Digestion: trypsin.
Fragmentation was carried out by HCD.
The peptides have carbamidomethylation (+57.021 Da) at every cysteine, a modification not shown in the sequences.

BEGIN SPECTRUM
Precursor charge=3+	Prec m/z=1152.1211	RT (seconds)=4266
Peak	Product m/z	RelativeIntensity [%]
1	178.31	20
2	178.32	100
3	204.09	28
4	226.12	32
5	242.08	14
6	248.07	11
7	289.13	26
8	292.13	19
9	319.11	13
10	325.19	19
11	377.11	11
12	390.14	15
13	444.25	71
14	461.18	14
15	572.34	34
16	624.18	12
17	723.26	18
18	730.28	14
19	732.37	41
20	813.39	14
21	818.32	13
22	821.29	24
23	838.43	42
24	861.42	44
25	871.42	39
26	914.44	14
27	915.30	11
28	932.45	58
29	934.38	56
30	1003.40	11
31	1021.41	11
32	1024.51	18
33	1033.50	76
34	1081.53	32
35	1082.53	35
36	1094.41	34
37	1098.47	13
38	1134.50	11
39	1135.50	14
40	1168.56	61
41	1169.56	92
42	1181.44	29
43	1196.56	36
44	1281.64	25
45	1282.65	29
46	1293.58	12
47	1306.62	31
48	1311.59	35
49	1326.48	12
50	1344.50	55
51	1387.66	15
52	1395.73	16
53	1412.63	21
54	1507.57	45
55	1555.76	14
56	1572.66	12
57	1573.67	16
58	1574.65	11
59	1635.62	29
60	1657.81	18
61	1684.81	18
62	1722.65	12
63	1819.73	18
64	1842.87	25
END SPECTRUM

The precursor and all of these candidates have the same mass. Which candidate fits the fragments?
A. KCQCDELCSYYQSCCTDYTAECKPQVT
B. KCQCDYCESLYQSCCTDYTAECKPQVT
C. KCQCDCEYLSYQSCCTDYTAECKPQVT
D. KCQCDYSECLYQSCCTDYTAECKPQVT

Choice A (KCQCDELCSYYQSCCTDYTAECKPQVT). How many b and y ions match? 21 for A, 17 for B, 17 for C and 17 for D.

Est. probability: 0.99
Fragment ions: [(1033.50, "y9"), (444.25, "y4"), (932.45, "y8"), (934.38, "b7"), (1344.50, "b10"), (1507.57, "b11"), (861.42, "y7"), (732.37, "y6"), (1196.56, "y10"), (1311.59, "y11"), (572.34, "y5"), (1094.41, "b8"), (226.12, "int(PQ)"), (1181.44, "b9"), (1635.62, "b12"), (289.13, "b2"), (821.29, "b6"), (1412.63, "y12"), (325.19, "int(PQV)"), (292.13, "int(YQ)"), (1819.73, "y15"), (1573.67, "y13 13C"), (914.44, "y8-18"), (818.32, "b12^2"), (1722.65, "b13"), (1572.66, "y13"), (1293.58, "y11-18"), (1326.48, "b10-18"), (377.11, "int(CTD)"), (248.07, "int(CS)")]